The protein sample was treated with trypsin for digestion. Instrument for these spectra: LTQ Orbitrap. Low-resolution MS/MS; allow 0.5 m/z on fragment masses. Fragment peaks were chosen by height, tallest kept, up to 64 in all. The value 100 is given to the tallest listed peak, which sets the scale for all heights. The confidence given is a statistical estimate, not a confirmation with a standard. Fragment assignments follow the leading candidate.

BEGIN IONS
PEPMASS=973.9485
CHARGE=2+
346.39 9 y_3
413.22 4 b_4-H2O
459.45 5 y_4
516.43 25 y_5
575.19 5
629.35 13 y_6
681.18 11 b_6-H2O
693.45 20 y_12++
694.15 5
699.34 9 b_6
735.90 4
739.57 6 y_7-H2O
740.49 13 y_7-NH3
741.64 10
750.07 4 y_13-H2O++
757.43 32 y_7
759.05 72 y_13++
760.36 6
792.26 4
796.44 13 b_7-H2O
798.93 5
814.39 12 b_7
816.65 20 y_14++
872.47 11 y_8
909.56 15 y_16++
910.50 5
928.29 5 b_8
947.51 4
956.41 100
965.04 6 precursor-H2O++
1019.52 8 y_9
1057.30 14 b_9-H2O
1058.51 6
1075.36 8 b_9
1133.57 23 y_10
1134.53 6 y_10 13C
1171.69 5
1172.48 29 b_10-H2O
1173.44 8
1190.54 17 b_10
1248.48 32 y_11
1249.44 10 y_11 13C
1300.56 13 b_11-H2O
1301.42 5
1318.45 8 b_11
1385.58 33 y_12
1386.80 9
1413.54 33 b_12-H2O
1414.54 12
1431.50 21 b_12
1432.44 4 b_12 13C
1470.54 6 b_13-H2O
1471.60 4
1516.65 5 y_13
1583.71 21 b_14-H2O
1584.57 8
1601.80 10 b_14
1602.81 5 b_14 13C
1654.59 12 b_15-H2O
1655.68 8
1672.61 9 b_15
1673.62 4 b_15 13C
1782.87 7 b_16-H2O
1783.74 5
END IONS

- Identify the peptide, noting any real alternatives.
  1) ESVDMHDNFDQIGLAQK	99%

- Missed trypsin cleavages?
  No site was missed.

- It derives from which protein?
  Clathrin heavy chain 2 (Os12g0104800, Q2QYW2), residues 1496 to 1512; the same sequence is also encoded elsewhere (other genes: 3).